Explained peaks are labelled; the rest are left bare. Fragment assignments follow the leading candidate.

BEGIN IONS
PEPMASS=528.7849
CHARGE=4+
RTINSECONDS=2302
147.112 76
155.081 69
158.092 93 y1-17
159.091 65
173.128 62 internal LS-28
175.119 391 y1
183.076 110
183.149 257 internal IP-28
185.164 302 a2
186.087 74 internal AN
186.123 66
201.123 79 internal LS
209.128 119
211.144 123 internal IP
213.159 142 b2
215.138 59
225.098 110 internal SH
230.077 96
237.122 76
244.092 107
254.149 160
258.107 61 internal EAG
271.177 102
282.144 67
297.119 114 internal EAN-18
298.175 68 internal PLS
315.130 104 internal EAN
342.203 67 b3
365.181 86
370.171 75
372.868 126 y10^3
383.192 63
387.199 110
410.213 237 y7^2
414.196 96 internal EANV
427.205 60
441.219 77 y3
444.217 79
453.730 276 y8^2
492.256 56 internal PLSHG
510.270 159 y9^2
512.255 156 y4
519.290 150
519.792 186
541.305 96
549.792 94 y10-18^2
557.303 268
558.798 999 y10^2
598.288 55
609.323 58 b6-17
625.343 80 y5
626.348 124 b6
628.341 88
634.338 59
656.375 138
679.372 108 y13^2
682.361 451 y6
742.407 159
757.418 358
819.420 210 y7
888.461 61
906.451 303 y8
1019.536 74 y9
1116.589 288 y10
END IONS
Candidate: VIEANVEAGIPLSHGIAHER - firm, 99%
Modified residues: none
Chemical formula: C92H150N28O29
Share of listed intensity explained: 65%
Cleavages seen: 13 of 19
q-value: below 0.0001
Protein match: Glutamine amidotransferase type-2 domain-containing protein (PTTT1_LOCUS26511, A0A8J9TNN8)
Position in protein: 40-59

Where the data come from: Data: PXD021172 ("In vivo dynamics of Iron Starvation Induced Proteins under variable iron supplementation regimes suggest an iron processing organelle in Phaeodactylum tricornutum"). The biological source of the sample is Phaeodactylum tricornutum. Sample conditions: material: cells. Digest: trypsin. Analysis was carried out on Q Exactive Plus.